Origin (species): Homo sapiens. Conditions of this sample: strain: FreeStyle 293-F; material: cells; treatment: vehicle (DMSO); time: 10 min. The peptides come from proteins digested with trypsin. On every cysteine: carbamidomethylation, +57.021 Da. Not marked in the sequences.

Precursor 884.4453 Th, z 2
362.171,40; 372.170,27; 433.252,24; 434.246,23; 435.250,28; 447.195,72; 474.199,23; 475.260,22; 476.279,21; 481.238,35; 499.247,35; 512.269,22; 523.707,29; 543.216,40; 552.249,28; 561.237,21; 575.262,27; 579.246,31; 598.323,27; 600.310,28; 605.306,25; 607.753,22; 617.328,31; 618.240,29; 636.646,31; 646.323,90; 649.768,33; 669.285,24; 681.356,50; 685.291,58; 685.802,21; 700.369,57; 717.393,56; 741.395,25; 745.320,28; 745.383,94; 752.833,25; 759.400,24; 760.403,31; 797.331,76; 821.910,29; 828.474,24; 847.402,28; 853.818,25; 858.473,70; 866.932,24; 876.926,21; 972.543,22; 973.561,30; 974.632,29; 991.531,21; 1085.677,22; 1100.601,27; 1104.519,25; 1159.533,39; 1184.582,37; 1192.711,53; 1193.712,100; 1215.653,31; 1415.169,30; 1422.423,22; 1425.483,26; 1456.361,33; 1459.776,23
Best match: VGVQDFVLLENFTSEA (90%)
Modified residues: none | Formula: C80H122N18O27 | Precursor mass error: +1.9 ppm | Intensity explained: 22% | Bonds covered: 6 of 15 | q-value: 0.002 | From protein: Unconventional myosin-Ic (MYO1C, O00159) | Precursor neutral mass: 1766.876 Da | Cleavage: one end was not made by the enzyme
What each peak is:
* 481.238 = b5-H2O+
* 499.247 = b5+
* 646.323 = b6+
* 717.393 = a7+
* 745.383 = b7+
* 797.331 = y7+
* 858.473 = b8+
* 1100.601 = b10+